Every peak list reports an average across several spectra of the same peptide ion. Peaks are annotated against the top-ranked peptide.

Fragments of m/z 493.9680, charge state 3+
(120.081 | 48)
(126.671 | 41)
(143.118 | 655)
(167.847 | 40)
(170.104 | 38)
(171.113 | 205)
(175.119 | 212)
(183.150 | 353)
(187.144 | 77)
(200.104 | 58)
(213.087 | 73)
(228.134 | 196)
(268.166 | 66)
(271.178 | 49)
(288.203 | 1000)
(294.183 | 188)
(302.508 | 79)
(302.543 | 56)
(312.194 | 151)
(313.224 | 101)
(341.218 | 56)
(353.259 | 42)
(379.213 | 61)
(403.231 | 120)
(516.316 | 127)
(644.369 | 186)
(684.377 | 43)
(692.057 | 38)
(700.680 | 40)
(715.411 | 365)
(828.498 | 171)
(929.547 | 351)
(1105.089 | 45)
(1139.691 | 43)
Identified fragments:
mz,ion
175.119,y1 +R
288.203,y2 +I
403.231,y3 +D
516.316,y4 +L
644.369,y5 +Q
715.411,y6 +A
828.498,y7 +L
929.547,y8 +T
1139.691,y10 +PI
171.113,b2 +AV
228.134,b3 +G
341.218,b4 +L
271.178,y2-NH3
143.118,a2
313.224,a4
200.104,internal AQ
268.166,internal GLP
294.183,internal PIT-H2O
312.194,internal PIT
Peptide call: AVGLPITLAQLDIR (almost certain)
Theoretical neutral mass: 1478.8821 Da
Cleavages seen: 11 of 13
Order not fixed by the main ion series: A1-V2, P5-I6

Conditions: The sample was taken from Escherichia coli. Note that fragmentation was by HCD.